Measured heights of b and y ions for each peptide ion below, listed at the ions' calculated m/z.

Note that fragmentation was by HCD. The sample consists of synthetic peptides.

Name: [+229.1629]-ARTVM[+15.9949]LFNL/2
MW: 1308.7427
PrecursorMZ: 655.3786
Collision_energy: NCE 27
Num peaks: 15
132.102 2 y1+
246.145 28 y2+
301.207 2 b1+
329.216 2 b4++
393.213 7 y3+
402.734 8 b5++
457.308 2 b2+
459.276 10 b6++
506.297 2 y4+
532.810 53 b7++
589.831 100 b8++
804.460 2 b5+
917.544 5 b6+
1064.612 9 b7+
1178.655 1 b8+

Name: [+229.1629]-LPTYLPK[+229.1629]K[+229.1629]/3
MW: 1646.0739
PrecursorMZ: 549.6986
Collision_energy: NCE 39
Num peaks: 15
343.254 80 b1+
376.276 12 y1+
415.797 34 y3++
440.307 1 b2+
472.339 13 y4++
541.355 6 b3+
553.871 11 y5++
604.394 8 y6++
636.410 3 b7++
652.921 100 y7++
704.418 7 b4+
733.534 2 y2+
817.502 5 b5+
830.586 19 y3+
943.670 3 y4+

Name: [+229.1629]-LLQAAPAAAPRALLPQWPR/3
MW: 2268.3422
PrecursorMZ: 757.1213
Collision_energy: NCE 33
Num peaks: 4
343.254 100 b1+
726.471 50 b5+
907.513 50 y17++
964.055 50 y18++

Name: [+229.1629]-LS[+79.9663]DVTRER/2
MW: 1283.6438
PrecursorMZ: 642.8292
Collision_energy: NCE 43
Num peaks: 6
175.119 100 y1+
304.162 19 y2+
330.693 8 y5++
343.254 33 b1+
460.263 8 y3+
660.379 8 y5+

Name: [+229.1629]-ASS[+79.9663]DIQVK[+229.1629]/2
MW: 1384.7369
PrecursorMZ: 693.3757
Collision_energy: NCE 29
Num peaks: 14
301.207 40 b1+
376.276 83 y1+
388.239 19 b2+
475.344 39 y2+
543.276 3 y7++
555.238 3 b3+
603.403 40 y3+
670.265 52 b4+
716.487 100 y4+
783.349 17 b5+
831.514 43 y5+
911.407 14 b6+
1010.476 17 b7+
1085.544 3 y7+